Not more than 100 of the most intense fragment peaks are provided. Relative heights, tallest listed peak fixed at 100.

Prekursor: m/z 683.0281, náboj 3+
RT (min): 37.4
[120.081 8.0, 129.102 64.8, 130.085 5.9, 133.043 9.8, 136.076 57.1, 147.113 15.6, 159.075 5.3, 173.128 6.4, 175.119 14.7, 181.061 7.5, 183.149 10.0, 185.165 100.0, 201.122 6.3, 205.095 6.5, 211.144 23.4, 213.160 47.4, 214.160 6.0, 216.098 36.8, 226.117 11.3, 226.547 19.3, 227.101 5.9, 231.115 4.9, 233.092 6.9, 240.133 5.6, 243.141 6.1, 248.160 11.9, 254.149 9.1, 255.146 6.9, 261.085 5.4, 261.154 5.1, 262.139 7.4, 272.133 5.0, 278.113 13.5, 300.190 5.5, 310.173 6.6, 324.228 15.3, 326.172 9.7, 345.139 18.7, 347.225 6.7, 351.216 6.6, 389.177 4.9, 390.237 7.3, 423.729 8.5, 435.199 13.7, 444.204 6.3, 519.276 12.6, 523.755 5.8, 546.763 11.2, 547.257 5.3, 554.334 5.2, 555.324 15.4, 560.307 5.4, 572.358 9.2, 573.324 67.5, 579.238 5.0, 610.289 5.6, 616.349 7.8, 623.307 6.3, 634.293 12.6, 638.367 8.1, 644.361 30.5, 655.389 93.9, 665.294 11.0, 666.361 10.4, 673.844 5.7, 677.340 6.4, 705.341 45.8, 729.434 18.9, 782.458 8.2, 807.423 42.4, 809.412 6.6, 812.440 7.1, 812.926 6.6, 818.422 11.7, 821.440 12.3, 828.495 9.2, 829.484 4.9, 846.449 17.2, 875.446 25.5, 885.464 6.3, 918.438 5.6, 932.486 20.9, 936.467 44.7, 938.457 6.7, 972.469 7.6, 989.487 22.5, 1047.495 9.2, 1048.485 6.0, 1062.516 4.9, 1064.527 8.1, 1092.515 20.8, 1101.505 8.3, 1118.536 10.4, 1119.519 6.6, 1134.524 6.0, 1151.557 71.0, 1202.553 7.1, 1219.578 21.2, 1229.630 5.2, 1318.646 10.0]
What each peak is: {"y1": 147.113, "y2": 262.139, "y3": 390.237, "y4": 519.276, "y6": 705.341, "y7": 818.422, "y8": 875.446, "y9": 989.487, "y10": 1118.536, "y11": 1219.578, "y11^2": 610.289, "y12": 1318.646, "y15^2": 821.440, "b2": 278.113, "b5": 616.349, "b6": 729.434, "b7": 828.495, "y1-18": 129.102, "y1-17": 130.085, "y9-17": 972.469, "y10-17": 1101.505, "y11-17": 1202.553, "y15-17^2": 812.926, "b2-17": 261.085, "b3-17": 389.177, "int(PLI)": 324.228, "int(TEN)": 345.139, "imm. Y": 136.076}
Plausible peptides:
  YNKPLIVTENGIADEKDK: 99%
Modified residues: none; Chemical formula: C90H147N23O31; Calculated monoisotopic mass: 2046.0633 Da; Mass error: -0.4 ppm; Intensity explained: 30%; Bond coverage: 14 of 17; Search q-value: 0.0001; Protein match: Beta-glucosidase/6-phospho-beta-glucosidase/beta-galactosidase (Ferpe_1843, H9UEF1); Protein's organism: Fervidobacterium pennivorans
Probable co-eluting peptide: IVSQEYAPEVTK (2+), giving b2 213.160, y2 248.160, b3 300.190, y5 573.324, y6 644.361, y7 807.423, y8 936.467, y9 1064.527, y10 1151.557

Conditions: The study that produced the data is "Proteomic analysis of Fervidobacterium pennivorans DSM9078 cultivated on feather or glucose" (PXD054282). The material is from Fervidobacterium pennivorans DSM 9078. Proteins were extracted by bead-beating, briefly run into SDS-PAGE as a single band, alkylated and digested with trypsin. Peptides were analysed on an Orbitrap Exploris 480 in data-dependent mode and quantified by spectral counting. Recorded for this sample: strain: DSM 9078; genome: CP003260. The peptides result from digestion with trypsin. Instrument = Orbitrap Exploris 480.